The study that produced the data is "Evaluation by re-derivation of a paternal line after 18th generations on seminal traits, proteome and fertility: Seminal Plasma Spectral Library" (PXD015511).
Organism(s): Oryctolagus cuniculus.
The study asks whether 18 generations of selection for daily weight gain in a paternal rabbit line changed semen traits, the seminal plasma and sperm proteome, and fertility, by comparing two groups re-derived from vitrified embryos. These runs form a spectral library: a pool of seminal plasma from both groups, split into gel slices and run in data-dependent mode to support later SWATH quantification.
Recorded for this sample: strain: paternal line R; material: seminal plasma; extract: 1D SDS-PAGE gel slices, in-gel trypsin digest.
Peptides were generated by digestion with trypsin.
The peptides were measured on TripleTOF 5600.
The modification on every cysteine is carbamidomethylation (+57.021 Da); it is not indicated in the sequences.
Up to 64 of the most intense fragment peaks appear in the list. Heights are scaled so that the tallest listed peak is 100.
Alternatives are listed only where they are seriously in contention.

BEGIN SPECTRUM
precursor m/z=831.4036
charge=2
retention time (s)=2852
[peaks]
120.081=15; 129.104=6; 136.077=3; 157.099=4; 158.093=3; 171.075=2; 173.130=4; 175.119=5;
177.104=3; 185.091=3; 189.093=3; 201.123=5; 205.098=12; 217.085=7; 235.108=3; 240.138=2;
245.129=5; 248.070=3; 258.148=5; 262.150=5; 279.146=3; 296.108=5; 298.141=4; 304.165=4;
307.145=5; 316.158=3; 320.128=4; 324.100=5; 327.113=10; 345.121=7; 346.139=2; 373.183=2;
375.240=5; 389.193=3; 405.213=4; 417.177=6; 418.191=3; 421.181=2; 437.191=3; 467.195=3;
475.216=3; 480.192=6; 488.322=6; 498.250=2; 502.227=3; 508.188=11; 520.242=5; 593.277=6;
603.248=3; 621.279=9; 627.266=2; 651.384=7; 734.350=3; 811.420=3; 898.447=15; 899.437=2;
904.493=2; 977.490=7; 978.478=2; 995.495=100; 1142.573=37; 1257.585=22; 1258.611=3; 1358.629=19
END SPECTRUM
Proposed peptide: FGVTDFPSCYLLSR (firm)
Mods: only the fixed ones
Elemental formula: C76H112N18O22S
Precursor mass error: +0.4 ppm
Protein: Sulfhydryl oxidase (QSOX1, G1SND0)
Position in protein: 225-238
Measured neutral mass: 1660.793 Da
Identified fragments:
- 995.495: y8
- 1142.573: y9
- 1257.585: y10
- 1358.629: y11
- 120.081: immonium F
- 898.447: y7
- 205.098: b2
- 508.188: internal PSCY
- 327.113: internal PSC-18
- 345.121: internal PSC
- 977.490: y8-18
- 651.384: y5
- 488.322: y4
- 129.104: internal GV-28
- 296.108: internal CY-28
- 262.150: y2
- 375.240: y3
- 324.100: internal CY
- 245.129: y2-17
- 520.242: b5
- 201.123: internal VT
- 175.119: y1
- 173.130: internal VT-28
- 304.165: b3
- 405.213: b4
- 157.099: internal GV
- 811.420: y6
- 136.077: immonium Y
- 248.070: internal SC
- 158.093: y1-17
- 185.091: internal PS
- 177.104: a2
- 502.227: b5-18
- 978.478: y8-17
- 498.250: y8(2+)